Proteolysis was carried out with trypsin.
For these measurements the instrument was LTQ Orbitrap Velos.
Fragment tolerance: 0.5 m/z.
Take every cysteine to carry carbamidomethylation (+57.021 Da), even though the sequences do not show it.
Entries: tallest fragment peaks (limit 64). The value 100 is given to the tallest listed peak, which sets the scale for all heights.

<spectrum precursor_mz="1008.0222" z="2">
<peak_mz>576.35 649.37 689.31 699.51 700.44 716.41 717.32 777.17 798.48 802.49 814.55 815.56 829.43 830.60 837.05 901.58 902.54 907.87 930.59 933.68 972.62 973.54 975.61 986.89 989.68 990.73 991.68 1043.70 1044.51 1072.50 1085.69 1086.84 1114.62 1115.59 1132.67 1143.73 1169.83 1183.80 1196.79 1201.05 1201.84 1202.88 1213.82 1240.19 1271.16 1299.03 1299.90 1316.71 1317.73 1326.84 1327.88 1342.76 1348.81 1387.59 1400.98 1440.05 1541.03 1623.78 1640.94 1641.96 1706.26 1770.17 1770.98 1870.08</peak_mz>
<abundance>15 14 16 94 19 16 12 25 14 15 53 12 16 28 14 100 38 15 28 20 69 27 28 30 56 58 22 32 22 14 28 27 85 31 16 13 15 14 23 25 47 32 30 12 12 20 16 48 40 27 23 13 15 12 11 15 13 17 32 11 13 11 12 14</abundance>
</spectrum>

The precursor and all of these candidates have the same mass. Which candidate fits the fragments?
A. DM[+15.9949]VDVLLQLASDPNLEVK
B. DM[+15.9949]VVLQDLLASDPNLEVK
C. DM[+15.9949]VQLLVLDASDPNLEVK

(A)

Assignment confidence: almost certain, 99%
Ions assigned:
m/z 901.58: y8
m/z 699.51: y6
m/z 1114.62: b10
m/z 972.62: y9
m/z 814.55: y7
m/z 1316.71: b12
m/z 1201.84: b11
m/z 1317.73: b12 iso1
m/z 902.54: y8 iso1
m/z 1043.70: b9
m/z 1202.88: b11 iso1
m/z 1640.94: b15
m/z 1115.59: b10 iso1
m/z 1213.82: y11
m/z 930.59: b8
m/z 1085.69: y10
m/z 1326.84: y12
m/z 973.54: y9 iso1
m/z 1327.88: y12 iso1
m/z 1044.51: b9 iso1
m/z 700.44: y6 iso1
m/z 689.31: b6
m/z 1440.05: y13
m/z 576.35: b5
m/z 802.49: b7
m/z 1183.80: b11-H2O
m/z 815.56: y7 iso1
m/z 1641.96: b15 iso1